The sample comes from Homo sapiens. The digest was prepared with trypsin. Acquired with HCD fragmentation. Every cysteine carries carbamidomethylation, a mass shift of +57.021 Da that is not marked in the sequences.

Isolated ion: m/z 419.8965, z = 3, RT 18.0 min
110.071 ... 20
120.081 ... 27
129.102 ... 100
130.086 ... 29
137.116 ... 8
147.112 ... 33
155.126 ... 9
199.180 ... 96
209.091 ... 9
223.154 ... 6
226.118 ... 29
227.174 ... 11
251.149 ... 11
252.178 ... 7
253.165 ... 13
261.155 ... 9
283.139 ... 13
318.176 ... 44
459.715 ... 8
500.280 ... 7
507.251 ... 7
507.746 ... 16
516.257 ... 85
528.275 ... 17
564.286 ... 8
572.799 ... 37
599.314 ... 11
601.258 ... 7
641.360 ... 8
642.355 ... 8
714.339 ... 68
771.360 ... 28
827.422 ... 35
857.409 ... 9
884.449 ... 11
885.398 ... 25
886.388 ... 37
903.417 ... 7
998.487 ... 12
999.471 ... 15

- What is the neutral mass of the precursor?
  Mass (neutral) 1256.668 Da, computed as (m/z − 1.00728) × 3.

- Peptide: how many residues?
  Residues: 11.

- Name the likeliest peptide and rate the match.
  {"LIIREEADGNK": "almost certain, 99%"}

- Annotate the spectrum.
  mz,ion
129.102,y1-H2O
130.086,y1-NH3
147.112,y1
199.180,a2
227.174,b2
261.155,y2
318.176,y3
459.715,y8 2+
507.251,y9-H2O 2+
507.746,y9-NH3 2+
516.257,y9 2+
528.275,internal IREE
564.286,y10-NH3 2+
572.799,y10 2+

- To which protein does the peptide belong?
  RRP12-like protein (RRP12, Q5JTH9), residues 1154 to 1164.

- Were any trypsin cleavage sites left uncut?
  n = 1; after R4.

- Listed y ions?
  y1, y2, y3, y8, y9 and y10.